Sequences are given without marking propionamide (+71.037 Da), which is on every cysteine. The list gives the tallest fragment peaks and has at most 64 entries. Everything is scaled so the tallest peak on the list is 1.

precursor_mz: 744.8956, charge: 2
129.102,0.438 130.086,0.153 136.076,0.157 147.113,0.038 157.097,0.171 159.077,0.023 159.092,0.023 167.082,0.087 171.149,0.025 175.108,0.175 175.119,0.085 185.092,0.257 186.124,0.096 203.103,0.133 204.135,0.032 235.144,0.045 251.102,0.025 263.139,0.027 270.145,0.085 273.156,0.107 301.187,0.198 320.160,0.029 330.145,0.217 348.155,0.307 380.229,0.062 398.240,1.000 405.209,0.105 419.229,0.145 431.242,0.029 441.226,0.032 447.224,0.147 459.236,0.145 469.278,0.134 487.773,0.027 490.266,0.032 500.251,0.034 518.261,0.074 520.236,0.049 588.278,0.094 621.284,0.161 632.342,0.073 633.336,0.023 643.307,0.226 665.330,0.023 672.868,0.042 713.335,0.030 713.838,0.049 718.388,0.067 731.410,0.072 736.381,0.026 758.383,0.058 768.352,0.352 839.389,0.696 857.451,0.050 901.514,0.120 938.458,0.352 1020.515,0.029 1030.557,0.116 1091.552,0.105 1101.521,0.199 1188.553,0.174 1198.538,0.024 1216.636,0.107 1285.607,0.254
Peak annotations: y1+ +K at 147.113; y2+ +G at 204.135; y3+ +P at 301.187; y4+ +P at 398.240; y5+ +A at 469.278; y6+ +Y at 632.342; y7+ +V at 731.410; y9+ +GL at 901.514; y10+ +E at 1030.557; y11+ +W at 1216.636; y12++ +K at 672.868; b3+ +SGK at 273.156; b4+ +W at 459.236; b5+ +E at 588.278; b7+ +GL at 758.383; b8+ +V at 857.451; b9+ +Y at 1020.515; b10+ +A at 1091.552; y1-H2O+ at 129.102; y1-NH3+ at 130.086; y2-H2O+ at 186.124; y4-H2O+ at 380.229; b4-H2O+ at 441.226; a4+ at 431.242; precursor-NH3++ at 736.381; imm. Y at 136.076; imm. W at 159.092
Best hit: SGKWEGLVYAPPGK
Probability: 99%
Could also be: -
Modified residues: none | Formula: C70H105N17O19 | Theoretical neutral mass: 1487.7773 Da | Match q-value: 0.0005 | Protein match: Thyroid hormone receptor-associated protein 3 (THRAP3, Q9Y2W1) | Taxon: Homo sapiens

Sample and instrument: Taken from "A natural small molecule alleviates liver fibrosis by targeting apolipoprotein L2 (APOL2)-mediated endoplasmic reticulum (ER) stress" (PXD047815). The sample derives from Homo sapiens. Recorded for this sample: strain: LX-2; material: cell lysate; treatment: TGF-β1. Peptides were produced with trypsin as the protease. Fragmentation was carried out by HCD, with Q Exactive as the instrument.